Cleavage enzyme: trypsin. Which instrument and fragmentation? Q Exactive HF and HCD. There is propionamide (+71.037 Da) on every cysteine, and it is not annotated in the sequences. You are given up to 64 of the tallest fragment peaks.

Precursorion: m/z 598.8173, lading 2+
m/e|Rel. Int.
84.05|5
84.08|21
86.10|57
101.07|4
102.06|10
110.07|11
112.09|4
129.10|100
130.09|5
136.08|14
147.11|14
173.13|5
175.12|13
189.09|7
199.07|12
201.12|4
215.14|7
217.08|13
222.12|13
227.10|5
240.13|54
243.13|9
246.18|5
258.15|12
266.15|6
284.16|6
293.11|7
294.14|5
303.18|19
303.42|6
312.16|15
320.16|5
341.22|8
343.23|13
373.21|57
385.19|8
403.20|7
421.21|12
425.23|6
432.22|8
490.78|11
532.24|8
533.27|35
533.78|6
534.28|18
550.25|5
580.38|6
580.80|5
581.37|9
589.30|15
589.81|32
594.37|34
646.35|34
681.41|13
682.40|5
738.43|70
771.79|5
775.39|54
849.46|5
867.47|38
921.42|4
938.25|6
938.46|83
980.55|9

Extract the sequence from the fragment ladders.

The precursor has m/z 598.8173 and charge 2+, which gives a neutral mass of 1195.620 Da.

y-ion ladder, read starting at the C-terminus, from H2O plus a proton (19.018):
y1 147.11: +128.09 = K
y3 341.22: +194.11 = perhaps P + P
y5 594.37: +253.15 = a mass that would fit P + R
y6 681.41: +87.04 = S
y7 738.43: +57.02 = G
y8 867.47: +129.04 = E
y9 980.55: +113.08 = L/I
From the last y ion to the intact peptide (MH+): 216.08 = a mass that would fit D + T, or E + S

These steps get as far as [216.08]LEGS[253.15][194.11]K, leaving the gaps open. L stands for leucine or isoleucine, which have the same mass.

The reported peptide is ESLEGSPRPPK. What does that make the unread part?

216.08 = ES (calculated 216.075)
253.15 = PR (calculated 253.154)
194.11 = PP (calculated 194.106)
Calculated mass 1195.620 Da; observed 1195.620 Da.

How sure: near certain, 99%
Peak identities: 84.05 is immonium E-H2O, 84.08 is immonium K-NH3, 86.10 is immonium L/I, 102.06 is a1, 112.09 is immonium R-NH3, 129.10 is y1-H2O, 130.09 is y1-NH3, 147.11 is y1, 189.09 is a2, 199.07 is b2-H2O, 217.08 is b2, 312.16 is b3-H2O, 341.22 is y3, 425.23 is y8-H2O^2, 490.78 is y9^2, 589.81 is parent-H2O^2, 594.37 is y5, 681.41 is y6, 738.43 is y7, 849.46 is y8-H2O, 867.47 is y8, 980.55 is y9